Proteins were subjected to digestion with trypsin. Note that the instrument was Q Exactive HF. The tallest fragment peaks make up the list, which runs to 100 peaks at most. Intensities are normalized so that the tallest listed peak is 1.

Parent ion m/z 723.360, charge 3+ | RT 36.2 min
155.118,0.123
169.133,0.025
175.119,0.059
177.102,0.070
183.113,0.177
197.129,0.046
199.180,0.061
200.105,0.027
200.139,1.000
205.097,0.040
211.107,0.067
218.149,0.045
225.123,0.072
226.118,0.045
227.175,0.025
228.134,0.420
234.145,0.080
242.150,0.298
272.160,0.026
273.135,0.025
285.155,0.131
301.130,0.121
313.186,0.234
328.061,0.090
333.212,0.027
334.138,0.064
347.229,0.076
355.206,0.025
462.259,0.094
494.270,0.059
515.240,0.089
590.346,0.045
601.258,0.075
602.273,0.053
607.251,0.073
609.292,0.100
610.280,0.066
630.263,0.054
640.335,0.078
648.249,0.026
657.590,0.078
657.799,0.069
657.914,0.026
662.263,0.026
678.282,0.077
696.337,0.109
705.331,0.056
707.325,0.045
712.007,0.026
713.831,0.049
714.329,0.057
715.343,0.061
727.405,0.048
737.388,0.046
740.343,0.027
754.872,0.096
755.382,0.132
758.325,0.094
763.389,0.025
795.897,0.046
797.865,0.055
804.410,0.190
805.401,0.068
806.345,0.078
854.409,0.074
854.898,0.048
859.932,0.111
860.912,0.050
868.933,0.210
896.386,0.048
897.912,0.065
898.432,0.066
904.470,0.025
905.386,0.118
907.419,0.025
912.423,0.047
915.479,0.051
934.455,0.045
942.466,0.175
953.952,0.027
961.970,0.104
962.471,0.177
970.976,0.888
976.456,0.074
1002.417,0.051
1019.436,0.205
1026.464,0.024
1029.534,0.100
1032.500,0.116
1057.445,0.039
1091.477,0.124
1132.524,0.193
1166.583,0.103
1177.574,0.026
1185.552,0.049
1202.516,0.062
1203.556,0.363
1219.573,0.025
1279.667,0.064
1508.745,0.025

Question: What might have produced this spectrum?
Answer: {"NLGFEVNDLHNSTHKDISK": "99%"}

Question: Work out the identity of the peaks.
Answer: internal GF-CO at 177.102, a2+ at 200.139, internal GF at 205.097, b2-NH3+ at 211.107, b2+ at 228.134, y2+ at 234.145, b3+ at 285.155, internal GFE at 334.138, y3+ at 347.229, y6-H2O++ at 355.206, y4+ at 462.259, internal HKDI at 494.270, y5+ at 590.346, y11++ at 640.335, y6+ at 727.405, y13++ at 754.872, y14-NH3++ at 795.897, y14++ at 804.410, y15-H2O++ at 859.932, y15++ at 868.933, y8+ at 915.479, y16++ at 942.466, y17-H2O++ at 961.970, y17-NH3++ at 962.471, y17++ at 970.976, y9+ at 1029.534, y10+ at 1166.583, y11+ at 1279.667, y13+ at 1508.745
Probable co-eluting peptide: IQALNFQDC[Carbamidomethyl]HAK [z=2] - y2+ at 218.149, b2+ at 242.150, b3+ at 313.186, y4+ at 515.240, y5+ at 630.263, y6+ at 758.325, y8+ at 1019.436, y9+ at 1132.524, y10+ at 1203.556